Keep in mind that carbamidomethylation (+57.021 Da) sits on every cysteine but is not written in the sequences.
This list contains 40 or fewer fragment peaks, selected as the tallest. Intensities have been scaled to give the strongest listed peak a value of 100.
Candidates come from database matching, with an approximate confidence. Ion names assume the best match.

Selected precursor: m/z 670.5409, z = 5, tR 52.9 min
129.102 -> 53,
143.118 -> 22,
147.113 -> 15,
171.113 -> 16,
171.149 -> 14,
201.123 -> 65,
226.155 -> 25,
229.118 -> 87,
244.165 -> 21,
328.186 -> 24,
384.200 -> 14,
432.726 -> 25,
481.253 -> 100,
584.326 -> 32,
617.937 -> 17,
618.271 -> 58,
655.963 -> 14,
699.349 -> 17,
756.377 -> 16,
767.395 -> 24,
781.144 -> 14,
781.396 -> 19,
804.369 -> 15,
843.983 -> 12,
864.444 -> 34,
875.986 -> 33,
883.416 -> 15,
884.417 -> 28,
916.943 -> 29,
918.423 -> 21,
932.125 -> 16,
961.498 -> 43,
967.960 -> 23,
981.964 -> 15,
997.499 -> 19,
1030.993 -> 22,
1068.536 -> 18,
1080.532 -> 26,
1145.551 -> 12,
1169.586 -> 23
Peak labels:
| m/z | ion |
|---|---|
| 129.102 | y1-H2O |
| 147.113 | y1 |
| 201.123 | a2 |
| 226.155 | y2-H2O |
| 229.118 | b2 |
| 244.165 | y2 |
| 328.186 | b3 |
| 384.200 | y7++ |
| 432.726 | y8++ |
| 481.253 | y9++ |
| 767.395 | y7 |
| 864.444 | y8 |
| 961.498 | y9 |
Peptide: VEVVEPRPPEDTTDSREPEPKPPPPAEEPK, 60%; or other, 40%

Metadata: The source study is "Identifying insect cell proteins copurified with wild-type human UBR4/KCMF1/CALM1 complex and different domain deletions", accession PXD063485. Taxon: Trichoplusia ni. Experimental condition: strain: High Five cells; material: purified recombinant human UBR4/KCMF1/CALM1 complex with copurified insect proteins; extract: HisTrap affinity and size-exclusion purification. The proteins were cleaved with trypsin. Setup: Orbitrap Exploris 480, HCD.